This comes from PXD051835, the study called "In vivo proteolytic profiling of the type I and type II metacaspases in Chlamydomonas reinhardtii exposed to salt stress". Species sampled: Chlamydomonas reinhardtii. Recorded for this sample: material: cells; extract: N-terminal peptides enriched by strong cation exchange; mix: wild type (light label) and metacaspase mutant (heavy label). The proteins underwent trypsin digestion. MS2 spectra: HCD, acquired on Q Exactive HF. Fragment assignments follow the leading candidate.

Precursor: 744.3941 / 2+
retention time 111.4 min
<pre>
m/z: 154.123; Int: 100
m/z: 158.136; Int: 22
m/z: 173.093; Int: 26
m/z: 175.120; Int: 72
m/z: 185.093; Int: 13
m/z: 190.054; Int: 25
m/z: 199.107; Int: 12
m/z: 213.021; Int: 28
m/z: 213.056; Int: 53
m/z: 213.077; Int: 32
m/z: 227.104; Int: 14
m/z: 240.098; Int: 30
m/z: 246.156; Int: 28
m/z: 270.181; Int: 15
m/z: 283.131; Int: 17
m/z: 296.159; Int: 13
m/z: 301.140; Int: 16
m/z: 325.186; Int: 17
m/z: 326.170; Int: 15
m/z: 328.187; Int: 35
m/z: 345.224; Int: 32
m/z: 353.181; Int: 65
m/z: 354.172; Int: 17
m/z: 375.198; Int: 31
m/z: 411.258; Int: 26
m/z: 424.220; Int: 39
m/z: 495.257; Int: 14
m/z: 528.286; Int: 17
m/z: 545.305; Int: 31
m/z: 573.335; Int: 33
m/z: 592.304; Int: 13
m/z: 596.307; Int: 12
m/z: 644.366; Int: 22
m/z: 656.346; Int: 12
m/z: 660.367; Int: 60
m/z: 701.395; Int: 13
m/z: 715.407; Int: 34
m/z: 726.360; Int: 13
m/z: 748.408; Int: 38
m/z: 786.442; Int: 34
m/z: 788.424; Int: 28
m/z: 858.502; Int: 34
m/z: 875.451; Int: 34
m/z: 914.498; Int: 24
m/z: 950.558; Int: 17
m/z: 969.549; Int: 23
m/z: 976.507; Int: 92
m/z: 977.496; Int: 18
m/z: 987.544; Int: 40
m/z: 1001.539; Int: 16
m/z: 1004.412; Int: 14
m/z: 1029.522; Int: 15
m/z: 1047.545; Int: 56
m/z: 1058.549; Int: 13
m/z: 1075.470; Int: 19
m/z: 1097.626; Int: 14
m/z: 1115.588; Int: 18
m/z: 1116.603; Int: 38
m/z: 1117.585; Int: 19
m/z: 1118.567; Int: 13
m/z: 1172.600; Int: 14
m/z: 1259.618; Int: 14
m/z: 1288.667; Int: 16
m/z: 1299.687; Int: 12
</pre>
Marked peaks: 175.120 y1; 345.224 y3; 573.335 y5; 701.395 y6; 788.424 y7; 875.451 y8; 976.507 y9; 1047.545 y10; 1118.567 y11; 1029.522 y10-H2O; 240.098 b2-NH3; 353.181 b3-NH3; 424.220 b4-NH3; 495.257 b5-NH3; 596.307 b6-NH3
Peptide: QQLAATSSQLDGLR (99%)
Formula: C61H106N20O23
Monoisotopic mass: 1486.7740 Da
Explained intensity: 32%
Bonds covered: 9 of 13
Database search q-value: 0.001
Protein match: CBM20 domain-containing protein (CHLRE_09g394473v5, A8J0B1)
Position in protein: 402-415
Taxon: Chlamydomonas reinhardtii
Measured neutral mass: 1486.774 Da
Residues whose order the peaks leave open: Q1-L3, L10-D11, G12-L13